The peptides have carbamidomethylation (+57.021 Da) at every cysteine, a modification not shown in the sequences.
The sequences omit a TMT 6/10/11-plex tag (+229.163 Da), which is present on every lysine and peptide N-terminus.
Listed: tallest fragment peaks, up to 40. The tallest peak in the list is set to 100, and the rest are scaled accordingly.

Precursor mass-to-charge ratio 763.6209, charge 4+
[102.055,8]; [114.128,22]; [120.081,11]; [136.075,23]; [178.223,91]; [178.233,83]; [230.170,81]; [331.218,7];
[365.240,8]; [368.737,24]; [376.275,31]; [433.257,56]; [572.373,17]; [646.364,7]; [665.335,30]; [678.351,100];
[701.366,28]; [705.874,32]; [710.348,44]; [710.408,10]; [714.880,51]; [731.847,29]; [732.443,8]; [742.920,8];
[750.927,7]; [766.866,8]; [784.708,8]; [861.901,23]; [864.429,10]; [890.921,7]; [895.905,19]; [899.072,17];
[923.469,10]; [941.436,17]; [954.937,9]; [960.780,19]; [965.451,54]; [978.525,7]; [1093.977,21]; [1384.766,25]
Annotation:
  102.055 Imm-E
  120.081 Imm-F
  136.075 Imm-Y
  230.170 whole tag
  331.218 a_1
  368.737 y_4++
  376.275 y_1
  433.257 y_5++
  572.373 y_3-NH3
  665.335 y_9++
  701.366 b_4
  861.901 b_12++
  864.429 b_5
  954.937 b_14++
  1093.977 b_16++
Plausible peptides:
  ENVEYIEREESDGEYDEFGRK (prob. 90%)
Chemical formula: C126[13C]8H201N31[15N]2O48; Calculated mass: 3050.4511 Da; Precursor mass error: +1.1 ppm; Matched intensity: 35%; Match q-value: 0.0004; Order not fixed by the main ion series: E1-E4, I6-D12, G13-E14, Y15-D16, F18-R20

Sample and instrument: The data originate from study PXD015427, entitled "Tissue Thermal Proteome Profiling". This one is from Rattus norvegicus. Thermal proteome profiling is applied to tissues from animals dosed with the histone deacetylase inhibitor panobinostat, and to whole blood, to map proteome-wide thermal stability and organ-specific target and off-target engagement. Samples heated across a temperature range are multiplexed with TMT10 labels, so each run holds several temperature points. The digesting enzyme was trypsin. For these measurements the instrument was Q Exactive and fragmentation was done by HCD.